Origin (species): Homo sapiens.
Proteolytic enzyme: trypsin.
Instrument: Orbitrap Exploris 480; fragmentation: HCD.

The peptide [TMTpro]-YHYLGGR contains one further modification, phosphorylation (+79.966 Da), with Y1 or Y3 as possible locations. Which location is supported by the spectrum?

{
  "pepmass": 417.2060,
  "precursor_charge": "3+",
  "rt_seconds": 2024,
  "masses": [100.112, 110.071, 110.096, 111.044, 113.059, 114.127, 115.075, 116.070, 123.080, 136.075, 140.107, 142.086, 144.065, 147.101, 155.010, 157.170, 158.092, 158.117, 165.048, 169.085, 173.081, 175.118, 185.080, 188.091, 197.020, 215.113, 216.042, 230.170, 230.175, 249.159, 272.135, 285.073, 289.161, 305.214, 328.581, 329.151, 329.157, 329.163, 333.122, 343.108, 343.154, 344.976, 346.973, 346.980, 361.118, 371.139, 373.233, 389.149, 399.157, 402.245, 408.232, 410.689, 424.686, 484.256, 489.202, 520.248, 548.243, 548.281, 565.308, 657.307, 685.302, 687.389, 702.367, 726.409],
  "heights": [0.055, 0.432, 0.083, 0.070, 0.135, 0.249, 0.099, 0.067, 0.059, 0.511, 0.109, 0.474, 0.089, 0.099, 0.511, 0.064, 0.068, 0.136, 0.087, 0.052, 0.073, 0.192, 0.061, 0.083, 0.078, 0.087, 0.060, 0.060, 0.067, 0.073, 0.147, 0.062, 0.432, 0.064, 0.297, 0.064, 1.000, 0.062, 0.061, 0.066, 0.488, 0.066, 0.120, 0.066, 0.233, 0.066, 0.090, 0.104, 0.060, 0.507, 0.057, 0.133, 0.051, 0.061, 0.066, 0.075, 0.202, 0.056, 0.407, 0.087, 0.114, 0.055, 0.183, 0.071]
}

ion(s): b2++ at 343.154, b1+ at 548.243 and y5+ at 565.308 | fits: Y1 | does not fit: Y3. The modification resides on Y1; written in full, [TMTpro]-Y[Phospho]HYLGGR.

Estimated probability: 99%
Interpreted peaks: immonium H 110.071, immonium Y 136.075, y1-NH3+ 158.092, y1+ 175.118, y2-NH3+ 215.113, immonium Y(ph) 216.042, y3-NH3+ 272.135, y3+ 289.161, whole tag 305.214, b2++ 343.154, y4+ 402.245, b3++ 424.686, a1+ 520.248, b1+ 548.243, y5-NH3+ 548.281, y5+ 565.308, a2+ 657.307, b2+ 685.302, y6+ 702.367